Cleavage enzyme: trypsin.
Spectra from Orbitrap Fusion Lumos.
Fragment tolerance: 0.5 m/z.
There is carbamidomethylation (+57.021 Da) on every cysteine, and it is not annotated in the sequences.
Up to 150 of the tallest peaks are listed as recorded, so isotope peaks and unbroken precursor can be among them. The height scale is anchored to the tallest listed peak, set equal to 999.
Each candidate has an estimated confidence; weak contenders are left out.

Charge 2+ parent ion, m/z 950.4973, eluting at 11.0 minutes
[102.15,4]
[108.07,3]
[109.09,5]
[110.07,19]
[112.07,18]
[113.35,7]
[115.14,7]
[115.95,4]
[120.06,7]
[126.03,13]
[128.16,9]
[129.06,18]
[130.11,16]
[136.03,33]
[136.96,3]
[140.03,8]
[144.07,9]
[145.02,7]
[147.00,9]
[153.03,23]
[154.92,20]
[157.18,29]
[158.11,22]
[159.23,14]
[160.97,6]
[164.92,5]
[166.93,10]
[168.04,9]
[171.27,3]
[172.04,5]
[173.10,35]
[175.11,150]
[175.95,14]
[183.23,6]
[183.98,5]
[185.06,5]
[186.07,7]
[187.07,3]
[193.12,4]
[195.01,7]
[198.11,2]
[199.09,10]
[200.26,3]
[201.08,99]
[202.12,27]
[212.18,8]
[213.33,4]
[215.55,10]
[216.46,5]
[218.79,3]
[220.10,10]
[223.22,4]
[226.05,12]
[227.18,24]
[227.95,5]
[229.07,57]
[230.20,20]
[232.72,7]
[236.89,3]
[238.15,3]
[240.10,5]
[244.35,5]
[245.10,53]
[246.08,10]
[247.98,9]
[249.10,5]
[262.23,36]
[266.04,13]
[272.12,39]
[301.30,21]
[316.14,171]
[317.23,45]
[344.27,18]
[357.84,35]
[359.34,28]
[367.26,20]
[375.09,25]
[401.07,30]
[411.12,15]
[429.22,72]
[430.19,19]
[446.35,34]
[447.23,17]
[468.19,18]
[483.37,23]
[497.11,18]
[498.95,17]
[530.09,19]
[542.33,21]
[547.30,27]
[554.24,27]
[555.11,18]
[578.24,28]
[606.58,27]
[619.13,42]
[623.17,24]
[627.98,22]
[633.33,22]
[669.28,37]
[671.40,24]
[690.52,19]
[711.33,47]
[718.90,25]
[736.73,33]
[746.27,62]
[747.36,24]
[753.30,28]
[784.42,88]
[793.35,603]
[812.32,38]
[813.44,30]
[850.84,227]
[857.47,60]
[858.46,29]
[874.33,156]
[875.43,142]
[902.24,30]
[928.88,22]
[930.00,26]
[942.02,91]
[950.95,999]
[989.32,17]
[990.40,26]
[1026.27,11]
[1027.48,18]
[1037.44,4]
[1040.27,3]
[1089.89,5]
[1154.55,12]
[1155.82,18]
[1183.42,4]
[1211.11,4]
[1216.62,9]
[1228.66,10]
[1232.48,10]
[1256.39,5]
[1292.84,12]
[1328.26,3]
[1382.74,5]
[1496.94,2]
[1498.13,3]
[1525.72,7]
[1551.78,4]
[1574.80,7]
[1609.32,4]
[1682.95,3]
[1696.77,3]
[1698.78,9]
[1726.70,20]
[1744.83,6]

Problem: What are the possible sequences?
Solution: AEDLLNRVDQGAATALSR (almost certain)

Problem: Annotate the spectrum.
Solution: 175.11 (y1), 262.23 (y2), 375.09 (y3), 446.35 (y4), 547.30 (y5), 746.27 (y8), 874.33 (y9), 793.35 (y15^2), 850.84 (y16^2), 201.08 (b2), 316.14 (b3), 429.22 (b4), 542.33 (b5), 812.32 (b7), 1154.55 (b10), 157.18 (y1-H2O), 245.10 (y2-NH3), 857.47 (y9-NH3), 411.12 (b4-H2O), 173.10 (a2), 401.07 (a4), 784.42 (a7), 430.19 (b4 isotope), 747.36 (y8 isotope), 858.46 (y9-NH3 isotope)